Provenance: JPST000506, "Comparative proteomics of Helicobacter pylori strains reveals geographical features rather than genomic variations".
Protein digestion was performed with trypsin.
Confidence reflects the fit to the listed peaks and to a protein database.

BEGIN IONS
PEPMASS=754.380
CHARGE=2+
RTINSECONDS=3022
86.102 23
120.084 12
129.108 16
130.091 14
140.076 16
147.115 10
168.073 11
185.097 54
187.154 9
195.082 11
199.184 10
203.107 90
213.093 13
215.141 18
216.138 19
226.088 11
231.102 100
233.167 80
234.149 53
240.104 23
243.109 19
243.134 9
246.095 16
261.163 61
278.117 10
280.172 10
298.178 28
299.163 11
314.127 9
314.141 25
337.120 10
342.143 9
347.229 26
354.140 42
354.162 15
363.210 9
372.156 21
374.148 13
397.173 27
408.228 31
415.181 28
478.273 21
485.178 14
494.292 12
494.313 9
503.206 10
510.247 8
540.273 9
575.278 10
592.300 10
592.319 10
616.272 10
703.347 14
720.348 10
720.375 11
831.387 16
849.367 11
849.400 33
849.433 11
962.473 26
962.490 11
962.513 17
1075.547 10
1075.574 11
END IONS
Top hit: TETTLIEQNMLSK (prob. 0.99)
Mods: none | Elemental formula: C63H110N16O24S | Bonds covered: 10 of 12 | From protein: UPF0174 protein HP_1588 (HP_1588, O26107) | Location: 103-115 | Observed mass: 1506.745 Da
Assignments:
130.09  y1-NH3+
147.12  y1+
203.11  a2+
213.09  b2-H2O+
216.14  y2-H2O+
231.10  b2+
234.15  y2+
314.14  b3-H2O+
347.23  y3+
354.14  EQN-H2O internal
372.16  EQN internal
374.15  QNM internal
415.18  b4-H2O+
478.27  y4+
575.28  y5-NH3+
592.32  y5+
703.35  y6-NH3+
720.38  y6+
831.39  y7-H2O+
849.40  y7+
962.49  y8+
1075.57  y9+